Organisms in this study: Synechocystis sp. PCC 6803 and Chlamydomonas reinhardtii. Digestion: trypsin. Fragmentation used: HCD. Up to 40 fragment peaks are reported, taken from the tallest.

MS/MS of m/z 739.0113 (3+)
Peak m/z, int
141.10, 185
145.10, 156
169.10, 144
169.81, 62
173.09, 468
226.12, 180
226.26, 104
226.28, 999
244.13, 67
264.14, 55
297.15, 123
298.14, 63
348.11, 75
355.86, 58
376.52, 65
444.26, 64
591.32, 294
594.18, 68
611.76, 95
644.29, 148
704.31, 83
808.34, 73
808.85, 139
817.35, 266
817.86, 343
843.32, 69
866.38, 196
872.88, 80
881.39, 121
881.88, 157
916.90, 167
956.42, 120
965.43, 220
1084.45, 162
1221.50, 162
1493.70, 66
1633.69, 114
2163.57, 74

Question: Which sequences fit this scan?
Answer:
* TALPAGAPESVHW[Dioxidation]C[Carbamidomethyl]DFPATR	0.90

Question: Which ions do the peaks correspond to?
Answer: 173.09 b2, 817.86 y13++ 13C, 591.32 y5, 817.35 y13++, 965.43 y17++, 866.38 y7, 141.10 internal PA-CO, 226.12 internal PAG, 916.90 y16++, 1221.50 y9, 1084.45 y8, 145.10 a2, 169.10 internal PA, 808.85 y13-NH3++, 297.15 internal PAGA, 881.39 y15++, 956.42 y17-H2O++, 1633.69 y13, 704.31 y11++, 808.34 y13-H2O++, 444.26 y4, 298.14 internal APE

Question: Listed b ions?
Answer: b2.